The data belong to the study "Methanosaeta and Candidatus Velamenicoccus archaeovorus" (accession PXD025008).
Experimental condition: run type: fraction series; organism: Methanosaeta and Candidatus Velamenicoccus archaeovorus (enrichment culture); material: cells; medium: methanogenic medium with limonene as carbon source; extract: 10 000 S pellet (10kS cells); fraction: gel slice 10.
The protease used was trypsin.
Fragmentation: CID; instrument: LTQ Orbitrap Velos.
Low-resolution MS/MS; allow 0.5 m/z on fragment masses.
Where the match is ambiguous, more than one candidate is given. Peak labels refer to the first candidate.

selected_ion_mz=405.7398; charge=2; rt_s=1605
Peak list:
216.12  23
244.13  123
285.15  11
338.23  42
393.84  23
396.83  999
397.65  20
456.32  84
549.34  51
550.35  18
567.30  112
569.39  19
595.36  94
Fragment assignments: 244.13: y2+ +PK | 456.32: y4+ +PD | 567.30: b5+ | 338.23: b3-NH3+ | 549.34: b5-H2O+ | 396.83: precursor-H2O++
Rank 1: QILPDPK (prob. 99%)
Mods: none
Molecular formula: C37H63N9O11
Theoretical neutral mass: 809.4647 Da
Bonds covered: 2 of 6
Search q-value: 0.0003
Precursor neutral mass: 809.465 Da
Order taken from the database: Q1-L3, P4-D5, P6-K7